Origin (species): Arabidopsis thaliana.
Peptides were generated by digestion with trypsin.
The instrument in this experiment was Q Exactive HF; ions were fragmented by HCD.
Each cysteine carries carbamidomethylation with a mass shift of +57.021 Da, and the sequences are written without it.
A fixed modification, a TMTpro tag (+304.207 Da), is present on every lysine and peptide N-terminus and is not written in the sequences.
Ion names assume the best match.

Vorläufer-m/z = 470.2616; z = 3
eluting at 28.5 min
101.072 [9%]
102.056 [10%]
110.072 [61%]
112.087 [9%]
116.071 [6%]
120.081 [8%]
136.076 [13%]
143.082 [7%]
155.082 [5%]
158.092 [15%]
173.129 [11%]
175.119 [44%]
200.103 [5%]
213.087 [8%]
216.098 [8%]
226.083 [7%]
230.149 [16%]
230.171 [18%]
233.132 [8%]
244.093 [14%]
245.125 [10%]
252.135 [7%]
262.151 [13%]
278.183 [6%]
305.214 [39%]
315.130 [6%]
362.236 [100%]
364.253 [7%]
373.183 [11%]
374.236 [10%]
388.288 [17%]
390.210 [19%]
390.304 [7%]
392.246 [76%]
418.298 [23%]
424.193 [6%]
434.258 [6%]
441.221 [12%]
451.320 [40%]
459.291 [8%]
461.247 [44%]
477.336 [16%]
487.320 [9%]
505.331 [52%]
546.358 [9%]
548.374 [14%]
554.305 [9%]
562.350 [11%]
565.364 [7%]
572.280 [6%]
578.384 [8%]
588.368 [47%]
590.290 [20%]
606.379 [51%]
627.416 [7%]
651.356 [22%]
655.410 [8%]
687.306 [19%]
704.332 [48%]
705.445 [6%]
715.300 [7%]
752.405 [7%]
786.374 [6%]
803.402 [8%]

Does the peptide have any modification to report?
No, there is none to report.

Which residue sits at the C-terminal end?
Arginine [R].

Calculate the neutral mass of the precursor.
Multiplying (m/z − 1.00728) by 3 gives a neutral mass of 1407.763 Da.

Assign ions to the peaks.
imm Q at 101.072, imm E at 102.056, imm R-NH3 at 112.087, y1-NH3 at 158.092, y1 at 175.119, AQ internal at 200.103, QS internal at 216.098, NE-H2O internal at 226.083, NE internal at 244.093, y2-NH3 at 245.125, y2 at 262.151, whole tag at 305.214, NEA internal at 315.130, a1 at 364.253, y3-NH3 at 373.183, y3 at 390.210, b1 at 392.246, y4 at 461.247, a2 at 477.336, b2-H2O at 487.320, b2 at 505.331, y5-H2O at 572.280, a3 at 578.384, b3-H2O at 588.368, y5 at 590.290, b3 at 606.379, y6-NH3 at 687.306, y6 at 704.332, b4 at 705.445, y7-NH3 at 786.374, y7 at 803.402

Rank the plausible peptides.
SITVNEAQSR
Confidence: confident, 99%